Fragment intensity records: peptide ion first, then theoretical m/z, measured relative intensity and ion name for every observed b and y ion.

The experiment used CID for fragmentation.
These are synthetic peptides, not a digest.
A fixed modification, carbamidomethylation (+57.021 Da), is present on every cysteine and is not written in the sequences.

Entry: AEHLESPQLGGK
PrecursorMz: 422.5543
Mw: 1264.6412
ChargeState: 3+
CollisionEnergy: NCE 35
M/Z, Height [%], label
131.0815, 1, y3^2
147.1128, 3, y1
187.6235, 3, y4^2
201.0870, 3, b2
204.1343, 3, y2
226.1186, 10, b4^2
261.1557, 48, y3
290.6399, 9, b5^2
300.1792, 82, y6^2
334.1559, 31, b6^2
338.1459, 5, b3
343.6952, 27, y7^2
374.2398, 100, y4
382.6823, 19, b7^2
408.2165, 2, y8^2
446.7116, 62, b8^2
451.2299, 4, b4
464.7585, 2, y9^2
502.2984, 17, y5
503.2536, 36, b9^2
531.7643, 5, b10^2
533.2880, 6, y10^2
560.2751, 3, b11^2
580.2725, 21, b5
597.8093, 2, y11^2
599.3511, 34, y6
667.3046, 51, b6
686.3832, 8, y7
764.3574, 1, b7
815.4258, 1, y8
892.4159, 8, b8
$$$$

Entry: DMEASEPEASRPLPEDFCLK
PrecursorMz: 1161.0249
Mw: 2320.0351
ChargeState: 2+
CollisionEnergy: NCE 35
M/Z, Height [%], label
376.1173, 4, b3
420.2275, 12, y3
447.1544, 6, b4
534.1865, 6, b5
567.2960, 100, y4
602.2510, 3, b11^2
663.2290, 8, b6
681.3477, 2, y11^2
682.3229, 26, y5
707.3194, 1, b13^2
716.8663, 4, y12^2
760.2818, 1, b7
781.3876, 2, y13^2
811.3655, 4, y6
889.3244, 1, b8
908.4182, 53, y7
951.4147, 1, b17^2
960.3615, 5, b9
1021.5023, 5, y8
1031.4301, 9, b18^2
1047.3936, 8, b10
1118.5551, 43, y9
1203.4946, 33, b11
1274.6561, 9, y10
1300.5474, 5, b12
1361.6882, 11, y11
1413.6315, 34, b13
1432.7253, 19, y12
1510.6842, 3, b14
1561.7679, 2, y13
1639.7268, 14, b15
1658.8207, 42, y14
1754.7538, 37, b16
1787.8633, 2, y15
1874.8953, 3, y16
1901.8221, 2, b17
1945.9324, 1, y17
$$$$

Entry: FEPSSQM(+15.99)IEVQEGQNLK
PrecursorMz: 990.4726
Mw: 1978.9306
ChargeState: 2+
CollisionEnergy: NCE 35
M/Z, Height [%], label
277.1183, 1, b2
374.1711, 11, b3
374.2398, 11, y3
458.2484, 2, y8^2
461.2031, 4, b4
502.2984, 4, y4
548.2351, 5, b5
559.3198, 48, y5
579.3117, 2, y10^2
652.8294, 1, y11^2
676.2937, 14, b6
688.3624, 56, y6
716.8586, 2, y12^2
760.3747, 9, y13^2
803.8907, 2, y14^2
816.4210, 97, y7
823.3291, 20, b7
915.4894, 80, y8
916.9384, 31, y16^2
936.4131, 56, b8
1044.5320, 100, y9
1065.4557, 31, b9
1157.6161, 34, y10
1164.5242, 61, b10
1292.5828, 33, b11
1304.6515, 40, y11
1421.6254, 32, b12
1432.7101, 19, y12
1478.6467, 5, b13
1519.7421, 23, y13
1606.7053, 19, b14
1606.7742, 19, y14
1703.8269, 12, y15
1720.7483, 4, b15
1833.8324, 11, b16
$$$$

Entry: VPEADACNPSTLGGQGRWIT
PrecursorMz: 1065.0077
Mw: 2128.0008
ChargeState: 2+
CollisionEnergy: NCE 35
M/Z, Height [%], label
326.1711, 1, b3
397.2082, 4, b4
419.2289, 1, y3
512.2351, 18, b5
575.3300, 3, y4
583.2722, 7, b6
588.3120, 1, y11^2
632.3515, 24, y5
636.8384, 1, y12^2
693.8599, 1, y13^2
743.3029, 12, b7
760.4100, 7, y6
773.8752, 1, y14^2
809.3937, 2, y15^2
817.4315, 20, y7
855.8969, 17, b17^2
857.3458, 47, b8
874.4530, 96, y8
902.4258, 6, y17^2
954.3986, 4, b9
966.9471, 2, y18^2
987.5370, 49, y9
1041.4305, 8, b10
1088.5847, 20, y10
1142.4783, 5, b11
1175.6167, 7, y11
1255.5624, 34, b12
1272.6696, 100, y12
1312.5837, 6, b13
1369.6052, 7, b14
1386.7124, 35, y13
1497.6638, 13, b15
1546.7430, 19, y14
1554.6853, 3, b16
1617.7802, 20, y15
1710.7864, 5, b17
1732.8071, 8, y16
1803.8442, 4, y17
1896.8657, 1, b18
1932.8868, 1, y18
$$$$

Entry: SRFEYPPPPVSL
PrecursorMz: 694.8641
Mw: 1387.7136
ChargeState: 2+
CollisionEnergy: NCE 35
M/Z, Height [%], label
219.1339, 4, y2
244.1404, 1, b2
318.2024, 1, y3
390.6874, 1, b6^2
391.2088, 2, b3
415.2551, 4, y4
439.2138, 6, b7^2
487.7402, 14, b8^2
512.3079, 20, y5
520.2514, 11, b4
536.2665, 26, b9^2
585.8007, 58, b10^2
609.3607, 22, y6
629.3168, 81, b11^2
651.3481, 1, y11^2
683.3148, 89, b5
706.4134, 100, y7
780.3675, 23, b6
869.4767, 7, y8
877.4203, 13, b7
974.4730, 6, b8
998.5193, 1, y9
1071.5258, 1, b9
1145.5878, 3, y10
1170.5942, 18, b10
1257.6262, 1, b11
1301.6888, 1, y11
$$$$

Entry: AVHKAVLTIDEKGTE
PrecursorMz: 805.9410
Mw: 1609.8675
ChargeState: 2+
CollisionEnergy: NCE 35
M/Z, Height [%], label
249.1081, 1, y2
306.1296, 1, y3
308.1717, 16, b3
360.2318, 1, b7^2
396.1927, 1, y7^2
434.2245, 14, y4
436.2667, 18, b4
467.2976, 1, b9^2
503.2586, 3, y9^2
507.3038, 20, b5
552.7928, 3, y10^2
563.2672, 30, y5
588.3113, 5, y11^2
589.3324, 5, b11^2
606.3722, 32, b6
652.3588, 3, y12^2
653.3799, 24, b12^2
678.2941, 39, y6
681.8906, 15, b13^2
719.4563, 49, b7
720.8883, 49, y13^2
732.4145, 100, b14^2
770.4225, 9, y14^2
791.3781, 16, y7
820.5040, 17, b8
892.4258, 34, y8
933.5880, 27, b9
1005.5099, 36, y9
1048.6150, 36, b10
1104.5782, 31, y10
1175.6154, 45, y11
1177.6576, 16, b11
1303.7103, 14, y12
1305.7526, 3, b12
1362.7739, 2, b13
1440.7693, 2, y13
1463.8217, 1, b14
$$$$

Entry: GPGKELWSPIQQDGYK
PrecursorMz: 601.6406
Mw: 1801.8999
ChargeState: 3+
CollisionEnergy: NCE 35
M/Z, Height [%], label
184.1024, 1, y3^2
212.1030, 1, b3
235.1239, 1, b5^2
305.6452, 1, y5^2
310.1761, 1, y2
340.1979, 4, b4
367.1976, 4, y3
369.6745, 5, y6^2
384.7056, 8, b7^2
426.2165, 2, y7^2
428.2216, 15, b8^2
469.2405, 2, b5
474.7429, 100, y8^2
476.7480, 8, b9^2
482.2245, 5, y4
518.2589, 56, y9^2
533.2900, 16, b10^2
582.3246, 11, b6
597.3193, 1, b11^2
610.2831, 10, y5
611.2986, 7, y10^2
661.3486, 3, b12^2
667.8406, 1, y11^2
718.8621, 4, b13^2
732.3619, 1, y12^2
738.3417, 36, y6
747.3728, 2, b14^2
768.4039, 29, b7
796.4094, 1, y13^2
824.9201, 8, y14^2
828.9045, 18, b15^2
851.4258, 8, y7
855.4359, 56, b8
873.4465, 1, y15^2
948.4785, 36, y8
952.4887, 1, b9
1035.5105, 7, y9
1065.5728, 2, b10
1193.6313, 1, b11
1221.5898, 1, y10
1493.7383, 1, b14
$$$$

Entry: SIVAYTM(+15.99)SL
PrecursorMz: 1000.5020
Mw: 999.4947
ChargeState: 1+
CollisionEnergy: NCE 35
M/Z, Height [%], label
300.1918, 3, b3
366.1693, 14, y3
371.2289, 6, b4
467.2170, 70, y4
534.2922, 20, b5
630.2803, 79, y5
635.3399, 36, b6
701.3174, 100, y6
782.3753, 77, b7
800.3859, 86, y7
869.4073, 89, b8
913.4699, 1, y8
$$$$

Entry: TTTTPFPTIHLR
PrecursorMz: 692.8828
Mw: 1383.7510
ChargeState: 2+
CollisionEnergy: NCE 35
M/Z, Height [%], label
203.1026, 2, b2
288.2030, 2, y2
304.1503, 1, b3
405.1980, 3, b4
425.2619, 7, y3
442.2610, 2, y7^2
490.7874, 23, y8^2
502.2508, 1, b5
538.3460, 2, y4
541.3113, 16, y9^2
549.2849, 1, b10^2
591.8351, 13, y10^2
639.3937, 2, y5
642.3589, 2, y11^2
649.3192, 2, b6
736.4464, 33, y6
746.3719, 1, b7
847.4196, 1, b8
883.5148, 6, y7
960.5037, 1, b9
980.5676, 100, y8
1081.6152, 6, y9
1097.5626, 2, b10
1182.6630, 6, y10
1210.6466, 3, b11
$$$$

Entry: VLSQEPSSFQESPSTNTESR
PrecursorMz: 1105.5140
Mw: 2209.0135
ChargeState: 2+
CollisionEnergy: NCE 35
M/Z, Height [%], label
391.1936, 2, y3
428.2504, 1, b4
492.2412, 5, y4
554.2493, 1, y10^2
557.2930, 12, b5
606.2842, 6, y5
618.2786, 1, y11^2
654.3457, 1, b6
691.8127, 1, y12^2
707.3318, 6, y6
735.3288, 1, y13^2
741.3777, 3, b7
794.3639, 4, y7
827.3712, 25, y15^2
828.4098, 4, b8
891.4166, 100, y8
891.8925, 100, y16^2
955.9218, 10, y17^2
975.4782, 11, b9
978.4487, 65, y9
999.4378, 42, y18^2
1055.9799, 3, y19^2
1103.5367, 1, b10
1107.4912, 2, y10
1232.5793, 24, b11
1235.5498, 26, y11
1319.6113, 28, b12
1382.6183, 14, y12
1416.6642, 1, b13
1469.6503, 11, y13
1503.6962, 3, b14
1556.6824, 4, y14
1604.7439, 4, b15
1653.7351, 83, y15
1718.7867, 3, b16
1782.7777, 7, y16
1819.8345, 2, b17
1910.8363, 1, y17
1948.8771, 3, b18
1997.8683, 1, y18
$$$$

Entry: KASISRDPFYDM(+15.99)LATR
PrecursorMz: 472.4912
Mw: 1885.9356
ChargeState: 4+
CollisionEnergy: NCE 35
M/Z, Height [%], label
144.0893, 1, b3^2
174.1055, 1, y3^2
175.1190, 5, y1
200.1394, 1, b2
215.1344, 1, b6^3
230.6475, 4, y4^2
244.1474, 1, b5^2
276.1666, 26, y2
287.1714, 1, b3
304.1653, 9, y5^2
322.1979, 3, b6^2
334.8504, 1, b9^3
347.2037, 84, y3
361.6787, 13, y6^2
379.7114, 5, b7^2
389.2049, 2, b10^3
400.2554, 3, b4
427.5472, 4, b11^3
428.2378, 10, b8^2
443.2104, 11, y7^2
460.2878, 55, y4
467.5591, 1, y11^3
476.5590, 8, b12^3
487.2875, 4, b5
496.5698, 3, y12^3
501.7720, 55, b9^2
514.2537, 20, b13^3
534.2645, 1, y13^3
537.9327, 30, b14^3
563.2751, 2, y14^3
565.2710, 5, y9^2
583.3036, 34, b10^2
607.3232, 11, y5
640.8171, 57, b11^2
643.3886, 13, b6
714.3348, 100, b12^2
722.3502, 4, y6
744.3510, 1, y12^2
758.4155, 1, b7
770.8768, 21, b13^2
806.3954, 1, b14^2
844.4091, 1, y14^2
855.4683, 1, b8
856.9193, 1, b15^2
885.4135, 1, y7
1002.5367, 1, b9
1032.4819, 1, y8
$$$$

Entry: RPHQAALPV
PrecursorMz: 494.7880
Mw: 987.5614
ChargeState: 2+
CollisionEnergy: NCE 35
M/Z, Height [%], label
215.1390, 48, y2
254.1611, 16, b2
295.6615, 1, b5^2
328.2231, 6, y3
331.1801, 4, b6^2
368.2110, 1, y7^2
387.7221, 10, b7^2
391.2201, 1, b3
399.2602, 1, y4
416.7374, 1, y8^2
436.2485, 13, b8^2
470.2973, 1, y5
519.2786, 1, b4
590.3157, 1, b5
598.3559, 1, y6
661.3528, 9, b6
735.4148, 20, y7
774.4370, 100, b7
832.4676, 1, y8
871.4897, 1, b8
$$$$

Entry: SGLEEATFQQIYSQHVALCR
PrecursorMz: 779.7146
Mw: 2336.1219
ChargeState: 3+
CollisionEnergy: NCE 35
M/Z, Height [%], label
258.1448, 4, b3
260.1390, 1, y4^2
335.1496, 3, y2
378.2027, 2, y6^2
387.1874, 7, b4
442.2320, 2, y7^2
448.2337, 2, y3
485.7480, 12, y8^2
516.2300, 12, b5
519.2708, 10, y4
567.2797, 21, y9^2
587.2672, 13, b6
618.3392, 7, y5
623.8217, 12, y10^2
687.8510, 34, y11^2
688.3148, 16, b7
751.8802, 61, y12^2
755.3981, 11, y6
825.4145, 48, y13^2
835.3832, 9, b8
860.4023, 4, b15^2
875.9383, 84, y14^2
883.4567, 3, y7
909.9365, 6, b16^2
911.4568, 100, y15^2
945.4550, 5, b17^2
963.4418, 10, b9
970.4887, 7, y8
975.9781, 99, y16^2
1040.4995, 56, y17^2
1082.0125, 5, b19^2
1091.5004, 4, b10
1125.5522, 3, y19^2
1133.5520, 4, y9
1204.5845, 5, b11
1246.6361, 2, y10
1367.6478, 5, b12
1374.6947, 1, y11
1454.6798, 1, b13
$$$$